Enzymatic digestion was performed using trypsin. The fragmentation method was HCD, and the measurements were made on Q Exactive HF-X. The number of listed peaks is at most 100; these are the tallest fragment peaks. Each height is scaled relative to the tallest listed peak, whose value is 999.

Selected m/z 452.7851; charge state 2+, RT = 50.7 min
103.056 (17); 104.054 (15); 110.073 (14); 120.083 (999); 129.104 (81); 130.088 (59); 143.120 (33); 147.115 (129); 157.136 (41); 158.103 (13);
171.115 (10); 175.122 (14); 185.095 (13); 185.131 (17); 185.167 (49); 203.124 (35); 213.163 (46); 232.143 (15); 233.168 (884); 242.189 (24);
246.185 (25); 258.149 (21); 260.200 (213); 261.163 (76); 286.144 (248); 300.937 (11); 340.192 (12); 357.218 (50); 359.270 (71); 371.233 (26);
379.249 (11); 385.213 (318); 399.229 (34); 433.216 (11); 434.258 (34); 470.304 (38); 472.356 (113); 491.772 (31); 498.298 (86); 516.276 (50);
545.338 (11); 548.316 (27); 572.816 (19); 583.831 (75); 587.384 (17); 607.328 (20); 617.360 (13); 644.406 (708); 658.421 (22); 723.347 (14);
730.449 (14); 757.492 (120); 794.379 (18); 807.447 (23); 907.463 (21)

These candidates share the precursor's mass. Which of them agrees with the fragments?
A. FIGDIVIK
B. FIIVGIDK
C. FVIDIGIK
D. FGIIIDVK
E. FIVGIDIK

Candidate A: FIGDIVIK.

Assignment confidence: 0.99
Annotated peaks: y1 +K 147.115 | y2 +I 260.200 | y3 +V 359.270 | y4 +I 472.356 | y5 +D 587.384 | y6 +G 644.406 | y7 +I 757.492 | y7^2 379.249 | b2 +FI 261.163 | b4 +GD 433.216 | y1-H2O 129.104 | y1-NH3 130.088 | y2-H2O 242.189 | a2 233.168 | internal IG-CO 143.120 | internal IG 171.115 | internal IV-CO 185.167 | internal IV 213.163 | internal IGD 286.144 | internal GDIV 385.213 | internal IGDI 399.229 | F immonium 120.083